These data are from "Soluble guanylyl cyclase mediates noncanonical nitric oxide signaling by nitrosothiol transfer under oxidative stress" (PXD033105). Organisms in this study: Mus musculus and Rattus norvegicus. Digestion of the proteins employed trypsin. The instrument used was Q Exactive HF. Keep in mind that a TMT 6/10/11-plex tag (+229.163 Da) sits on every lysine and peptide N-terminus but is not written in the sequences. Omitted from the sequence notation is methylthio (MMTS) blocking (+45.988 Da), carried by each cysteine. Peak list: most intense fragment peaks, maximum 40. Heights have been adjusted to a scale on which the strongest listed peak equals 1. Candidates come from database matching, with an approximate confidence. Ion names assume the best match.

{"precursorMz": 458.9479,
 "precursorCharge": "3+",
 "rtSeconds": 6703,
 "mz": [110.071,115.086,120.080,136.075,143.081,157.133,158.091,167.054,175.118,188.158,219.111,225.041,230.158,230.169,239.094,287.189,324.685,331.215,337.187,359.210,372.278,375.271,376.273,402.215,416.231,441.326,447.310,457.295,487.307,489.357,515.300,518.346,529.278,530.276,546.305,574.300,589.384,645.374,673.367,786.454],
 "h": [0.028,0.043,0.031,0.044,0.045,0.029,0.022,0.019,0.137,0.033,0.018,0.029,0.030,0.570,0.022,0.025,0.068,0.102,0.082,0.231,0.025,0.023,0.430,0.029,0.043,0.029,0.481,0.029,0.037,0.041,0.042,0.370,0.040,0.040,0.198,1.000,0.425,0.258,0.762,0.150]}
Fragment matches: 376.273: y1 +K, 447.310: y2 +A, 518.346: y3 +A, 589.384: y4 +A, 359.210: b1 +E, 574.300: b3 +TN, 673.367: b4 +V, 786.454: b5 +L, 331.215: a1, 546.305: a3, 645.374: a4, 115.086: int. AA-CO, 143.081: int. AA, 230.169: intact tag
Best hit: ETNVLAAAK
Match confidence: high, 99%
Molecular formula: C55[13C]8H109N13[15N]2O18 | Precursor error: -4.7 ppm | Intensity explained: 84% | Backbone bonds with an ion: 7 of 8 | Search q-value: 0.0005 | Precursor neutral mass: 1373.822 Da | Order not shown by the fragments: T2-N3